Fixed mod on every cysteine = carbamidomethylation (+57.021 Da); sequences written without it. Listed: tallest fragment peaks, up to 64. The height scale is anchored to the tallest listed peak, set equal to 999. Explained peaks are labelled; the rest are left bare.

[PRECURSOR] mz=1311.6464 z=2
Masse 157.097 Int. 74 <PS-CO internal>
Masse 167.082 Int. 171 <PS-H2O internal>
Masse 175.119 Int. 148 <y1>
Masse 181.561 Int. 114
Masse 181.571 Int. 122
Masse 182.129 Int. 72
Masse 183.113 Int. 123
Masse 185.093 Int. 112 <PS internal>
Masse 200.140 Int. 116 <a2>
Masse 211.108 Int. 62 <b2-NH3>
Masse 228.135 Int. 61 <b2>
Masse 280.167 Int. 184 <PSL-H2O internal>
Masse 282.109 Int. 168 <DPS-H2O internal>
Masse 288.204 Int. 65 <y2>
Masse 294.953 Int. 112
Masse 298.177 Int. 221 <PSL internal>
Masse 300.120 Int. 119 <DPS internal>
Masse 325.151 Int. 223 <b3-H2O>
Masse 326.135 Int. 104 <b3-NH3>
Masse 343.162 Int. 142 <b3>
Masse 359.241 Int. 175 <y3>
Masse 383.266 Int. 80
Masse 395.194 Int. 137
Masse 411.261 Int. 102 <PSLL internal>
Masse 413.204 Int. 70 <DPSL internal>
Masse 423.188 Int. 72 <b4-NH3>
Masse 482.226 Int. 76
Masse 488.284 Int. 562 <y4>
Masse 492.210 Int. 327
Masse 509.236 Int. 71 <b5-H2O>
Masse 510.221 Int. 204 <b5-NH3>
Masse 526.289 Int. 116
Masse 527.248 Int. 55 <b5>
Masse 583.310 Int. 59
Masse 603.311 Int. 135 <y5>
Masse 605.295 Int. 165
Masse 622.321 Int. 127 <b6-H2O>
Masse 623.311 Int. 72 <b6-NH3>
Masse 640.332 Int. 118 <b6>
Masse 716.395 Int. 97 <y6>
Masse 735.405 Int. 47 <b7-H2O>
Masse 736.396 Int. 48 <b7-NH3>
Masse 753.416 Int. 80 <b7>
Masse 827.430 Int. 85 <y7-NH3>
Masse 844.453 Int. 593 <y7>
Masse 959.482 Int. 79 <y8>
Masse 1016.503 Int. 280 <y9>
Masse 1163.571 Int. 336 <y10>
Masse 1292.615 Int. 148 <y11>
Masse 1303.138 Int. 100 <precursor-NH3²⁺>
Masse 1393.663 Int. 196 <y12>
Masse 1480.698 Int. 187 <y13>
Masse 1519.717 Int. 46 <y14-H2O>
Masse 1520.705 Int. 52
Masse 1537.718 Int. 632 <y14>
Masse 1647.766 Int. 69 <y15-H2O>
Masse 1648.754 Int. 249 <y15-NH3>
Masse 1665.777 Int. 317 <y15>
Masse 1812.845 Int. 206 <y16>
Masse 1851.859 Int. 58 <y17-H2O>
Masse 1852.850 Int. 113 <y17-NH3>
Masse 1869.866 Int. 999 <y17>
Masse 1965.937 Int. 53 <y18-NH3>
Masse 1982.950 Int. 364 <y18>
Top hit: QVDPSLLGFQGSTEFGDQLDEALR 99%
Modified residues: none
Error: +6.6 ppm
Intensity explained: 85%
Bonds covered: 21 of 23
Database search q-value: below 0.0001
From protein: Carbamoyl phosphate synthase arginine-specific large chain (CPA2, P03965)
Location: 418-441
Neutral mass: 2621.278 Da

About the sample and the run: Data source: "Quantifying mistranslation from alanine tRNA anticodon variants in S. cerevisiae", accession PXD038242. The sample was prepared from Saccharomyces cerevisiae. Bead-beating lysis, reduction/alkylation, LysC digestion (or Sulfo-NHS acetylation plus trypsin for Lys variants), C18 stage-tip desalting; C18 nanoLC 95-min gradient, Orbitrap Eclipse data-dependent HCD MS/MS. Sample details: material: cells; medium: medium lacking leucine and uracil. Proteins were proteolysed with trypsin. The instrument was Orbitrap Eclipse, and the fragmentation method was HCD.